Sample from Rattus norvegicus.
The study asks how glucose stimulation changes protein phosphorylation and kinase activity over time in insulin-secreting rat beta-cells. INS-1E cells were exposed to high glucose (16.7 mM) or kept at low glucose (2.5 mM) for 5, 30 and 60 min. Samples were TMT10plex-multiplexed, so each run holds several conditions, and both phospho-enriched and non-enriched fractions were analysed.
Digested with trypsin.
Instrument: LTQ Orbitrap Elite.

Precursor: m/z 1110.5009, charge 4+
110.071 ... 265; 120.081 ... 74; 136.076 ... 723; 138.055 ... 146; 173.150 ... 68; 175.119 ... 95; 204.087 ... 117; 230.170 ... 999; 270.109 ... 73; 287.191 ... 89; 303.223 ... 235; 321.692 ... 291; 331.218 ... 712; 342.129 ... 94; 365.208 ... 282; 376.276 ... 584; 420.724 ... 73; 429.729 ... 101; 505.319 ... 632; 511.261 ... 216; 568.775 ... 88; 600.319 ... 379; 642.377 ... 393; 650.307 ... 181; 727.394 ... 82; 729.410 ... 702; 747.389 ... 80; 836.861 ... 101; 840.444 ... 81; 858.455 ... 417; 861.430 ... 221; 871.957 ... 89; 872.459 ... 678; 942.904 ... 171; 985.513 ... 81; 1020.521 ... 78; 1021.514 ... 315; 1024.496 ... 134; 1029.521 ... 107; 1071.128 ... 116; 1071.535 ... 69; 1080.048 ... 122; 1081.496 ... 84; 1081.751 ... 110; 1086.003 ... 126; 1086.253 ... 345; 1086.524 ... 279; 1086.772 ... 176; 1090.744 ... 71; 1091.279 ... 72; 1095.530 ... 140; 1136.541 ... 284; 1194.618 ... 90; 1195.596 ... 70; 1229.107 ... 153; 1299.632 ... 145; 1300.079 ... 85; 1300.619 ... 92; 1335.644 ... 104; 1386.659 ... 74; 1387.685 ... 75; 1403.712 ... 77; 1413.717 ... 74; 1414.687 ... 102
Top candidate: [+229.1629]-TPGDFNYAYQK[+229.1629]PESTTES[+79.9663]PDEEDYDYESHEK[+229.1629] [70%] or [+229.1629]-TPGDFNYAYQK[+229.1629]PES[+79.9663]TTESPDEEDYDYESHEK[+229.1629] [10%] or [+229.1629]-TPGDFNYAYQK[+229.1629]PESTT[+79.9663]ESPDEEDYDYESHEK[+229.1629] [5%] or [+229.1629]-TPGDFNYAYQK[+229.1629]PEST[+79.9663]TESPDEEDYDYESHEK[+229.1629] [5%]
Precursor neutral mass: 4437.974 Da
Peaks accounted for (top candidate): 110.071: imm H, 120.081: imm F, 136.076: imm Y, 230.170: cleaved tag, 270.109: internal PGD, 303.223: a1, 321.692: y3²⁺, 331.218: b1, 342.129: internal PDE, 365.208: y4²⁺, 376.276: y1, 420.724: y5-H2O²⁺, 429.729: y5²⁺, 505.319: y2, 511.261: y6²⁺, 568.775: y7²⁺, 600.319: b4, 642.377: y3, 650.307: y8²⁺, 729.410: y4, 747.389: b5, 836.861: y11²⁺, 840.444: y5-H2O, 858.455: y5, 861.430: b6, 872.459: b11²⁺, 942.904: y13²⁺, 985.513: b13²⁺, 1021.514: y6, 1024.496: b7, 1086.003: precursor-H3PO4⁴⁺, 1086.253: precursor-H3PO4⁴⁺ iso1, 1095.530: b8, 1136.541: y7, 1229.107: b18-H3PO4²⁺, 1386.659: b10